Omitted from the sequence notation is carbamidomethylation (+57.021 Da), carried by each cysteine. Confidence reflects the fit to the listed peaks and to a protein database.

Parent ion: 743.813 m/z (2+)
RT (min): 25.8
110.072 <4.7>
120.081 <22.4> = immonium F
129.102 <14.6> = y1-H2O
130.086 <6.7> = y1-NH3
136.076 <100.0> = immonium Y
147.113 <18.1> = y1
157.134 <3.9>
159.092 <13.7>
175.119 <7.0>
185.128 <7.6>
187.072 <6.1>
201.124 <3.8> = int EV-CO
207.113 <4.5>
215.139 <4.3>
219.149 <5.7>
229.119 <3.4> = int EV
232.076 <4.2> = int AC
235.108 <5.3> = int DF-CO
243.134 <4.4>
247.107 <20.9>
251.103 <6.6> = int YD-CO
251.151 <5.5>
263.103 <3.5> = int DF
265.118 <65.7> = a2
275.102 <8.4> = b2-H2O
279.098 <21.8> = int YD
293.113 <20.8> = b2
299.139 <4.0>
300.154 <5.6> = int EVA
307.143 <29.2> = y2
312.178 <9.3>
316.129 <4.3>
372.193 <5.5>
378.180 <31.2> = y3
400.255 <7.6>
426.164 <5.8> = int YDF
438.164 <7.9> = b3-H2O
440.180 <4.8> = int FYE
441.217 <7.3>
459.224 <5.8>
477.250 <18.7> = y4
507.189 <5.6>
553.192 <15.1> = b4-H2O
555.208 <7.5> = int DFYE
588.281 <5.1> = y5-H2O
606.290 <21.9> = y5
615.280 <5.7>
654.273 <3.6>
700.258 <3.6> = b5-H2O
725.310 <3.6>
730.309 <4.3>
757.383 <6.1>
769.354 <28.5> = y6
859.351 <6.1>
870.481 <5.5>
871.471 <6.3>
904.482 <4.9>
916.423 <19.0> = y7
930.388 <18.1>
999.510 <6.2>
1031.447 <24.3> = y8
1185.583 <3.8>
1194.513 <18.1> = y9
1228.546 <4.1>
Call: EYYDFYEVACK (prob. 0.99)
PTMs: only the fixed ones; Elemental formula: C69H91N13O22S; Theoretical neutral mass: 1485.6122 Da; From protein: Ubiquitin-conjugating enzyme E2 Z (UBE2Z, Q9H832); Location: 277-287

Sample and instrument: The biological source of the sample is Homo sapiens. Fragmented using HCD.